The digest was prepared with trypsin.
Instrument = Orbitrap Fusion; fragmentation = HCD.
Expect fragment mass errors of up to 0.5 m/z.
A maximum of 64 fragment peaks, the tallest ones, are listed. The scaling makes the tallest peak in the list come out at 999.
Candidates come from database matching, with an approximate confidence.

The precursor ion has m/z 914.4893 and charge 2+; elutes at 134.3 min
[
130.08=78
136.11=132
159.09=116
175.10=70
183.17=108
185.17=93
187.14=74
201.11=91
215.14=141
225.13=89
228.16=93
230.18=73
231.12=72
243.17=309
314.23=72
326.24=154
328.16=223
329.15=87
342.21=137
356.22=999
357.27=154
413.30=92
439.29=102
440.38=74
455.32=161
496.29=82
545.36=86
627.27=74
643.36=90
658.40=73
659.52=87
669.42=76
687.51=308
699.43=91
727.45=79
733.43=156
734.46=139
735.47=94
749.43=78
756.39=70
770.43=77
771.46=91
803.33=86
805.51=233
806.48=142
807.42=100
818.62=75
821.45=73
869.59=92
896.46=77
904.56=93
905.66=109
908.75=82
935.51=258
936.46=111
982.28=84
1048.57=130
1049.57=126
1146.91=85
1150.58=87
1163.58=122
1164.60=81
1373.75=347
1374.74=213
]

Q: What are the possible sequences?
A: (fo)-TILVPIDISDSELTQR
Reliability: 85%

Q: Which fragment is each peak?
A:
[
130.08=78 [b1]
136.11=132 [none]
159.09=116 [none]
175.10=70 [y1]
183.17=108 [none]
185.17=93 [none]
187.14=74 [none]
201.11=91 [none]
215.14=141 [a2]
225.13=89 [b2-H2O]
228.16=93 [none]
230.18=73 [none]
231.12=72 [none]
243.17=309 [b2]
314.23=72 [none]
326.24=154 [none]
328.16=223 [a3]
329.15=87 [none]
342.21=137 [none]
356.22=999 [b3]
357.27=154 [b3 isotope]
413.30=92 [none]
439.29=102 [none]
440.38=74 [none]
455.32=161 [b4]
496.29=82 [none]
545.36=86 [none]
627.27=74 [none]
643.36=90 [none]
658.40=73 [none]
659.52=87 [none]
669.42=76 [none]
687.51=308 [y12++]
699.43=91 [none]
727.45=79 [none]
733.43=156 [y6]
734.46=139 [none]
735.47=94 [none]
749.43=78 [none]
756.39=70 [none]
770.43=77 [none]
771.46=91 [none]
803.33=86 [none]
805.51=233 [none]
806.48=142 [none]
807.42=100 [none]
818.62=75 [none]
821.45=73 [none]
869.59=92 [none]
896.46=77 [none]
904.56=93 [none]
905.66=109 [prec-H2O++]
908.75=82 [none]
935.51=258 [y8]
936.46=111 [y8 isotope]
982.28=84 [none]
1048.57=130 [y9]
1049.57=126 [none]
1146.91=85 [none]
1150.58=87 [none]
1163.58=122 [y10]
1164.60=81 [none]
1373.75=347 [y12]
1374.74=213 [y12 isotope]
]

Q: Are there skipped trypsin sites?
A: Zero.

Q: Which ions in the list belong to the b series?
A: b1, b2, b3 and b4.

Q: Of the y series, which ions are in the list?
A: y1, y6, y8, y9, y10 and y12.

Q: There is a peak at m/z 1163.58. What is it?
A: For m/z 1163.58, the assignment is y10: the last 10 residues (DISDSELTQR), charge 1+.